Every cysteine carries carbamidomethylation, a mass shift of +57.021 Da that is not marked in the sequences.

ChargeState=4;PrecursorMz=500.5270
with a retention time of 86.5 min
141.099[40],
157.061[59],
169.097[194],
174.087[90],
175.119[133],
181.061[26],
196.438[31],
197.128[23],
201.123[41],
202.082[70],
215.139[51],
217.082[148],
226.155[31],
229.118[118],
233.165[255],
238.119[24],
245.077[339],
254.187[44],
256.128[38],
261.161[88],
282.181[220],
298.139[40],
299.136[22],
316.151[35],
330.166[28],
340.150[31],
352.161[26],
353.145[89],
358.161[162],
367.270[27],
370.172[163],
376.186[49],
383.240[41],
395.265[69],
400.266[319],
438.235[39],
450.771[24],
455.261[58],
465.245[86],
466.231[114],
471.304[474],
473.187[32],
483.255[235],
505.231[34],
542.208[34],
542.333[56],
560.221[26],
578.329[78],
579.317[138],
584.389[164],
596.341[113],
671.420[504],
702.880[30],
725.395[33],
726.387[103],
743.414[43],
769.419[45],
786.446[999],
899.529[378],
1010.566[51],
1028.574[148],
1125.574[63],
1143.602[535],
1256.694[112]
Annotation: y7 at 786.446 | y10 at 1143.602 | y6 at 671.420 | y4 at 471.304 | y8 at 899.529 | int. DE at 245.077 | y3 at 400.266 | int. IF-CO at 233.165 | b5 at 483.255 | int. PAI at 282.181 | int. PA at 169.097 | y5 at 584.389 | b4 at 370.172 | int. IDE at 358.161 | int. DE-CO at 217.082 | y9 at 1028.574 | b6-NH3 at 579.317 | y1 at 175.119 | int. ID at 229.118 | b5-NH3 at 466.231 | b6 at 596.341 | y11 at 1256.694 | b7-NH3 at 726.387 | a2 at 174.087 | b4-NH3 at 353.145 | int. IF at 261.161 | b5-H2O at 465.245 | b6-H2O at 578.329 | b2 at 202.082 | int. PAII at 395.265 | a5 at 455.261 | int. PAIIF at 542.333 | y9-H2O at 1010.566 | int. FID at 376.186 | y7-NH3 at 769.419 | b7 at 743.414 | int. SI at 201.123 | y3-NH3 at 383.240 | int. IDS-H2O at 298.139 | int. SPA at 256.128 | int. IDS at 316.151 | int. FIDE at 505.231 | b7-H2O at 725.395 | int. DEID at 473.187 | int. PK at 226.155 | int. IDE-H2O at 340.150 | b4-H2O at 352.161 | int. SPA-H2O at 238.119 | b3 at 299.136
First choice: NSPAIIFIDEIDSIAPKR 0.99
Modifications: none
Precursor error: +0.2 ppm
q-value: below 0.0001
Protein's organism: Sordaria macrospora
Measured neutral mass: 1998.079 Da

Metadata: The sample under study is from Sordaria macrospora. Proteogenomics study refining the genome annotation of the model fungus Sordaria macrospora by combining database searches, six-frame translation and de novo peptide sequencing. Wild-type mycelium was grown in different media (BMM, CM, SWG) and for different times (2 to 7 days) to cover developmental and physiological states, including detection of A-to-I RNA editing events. Recorded for this sample: strain: R19027 (wild type); genotype: wild type; genome: PRJNA391581; material: mycelium; time: 7 days; medium: BMM liquid medium; method: trypsin digestion, pH 8. The proteins underwent trypsin digestion.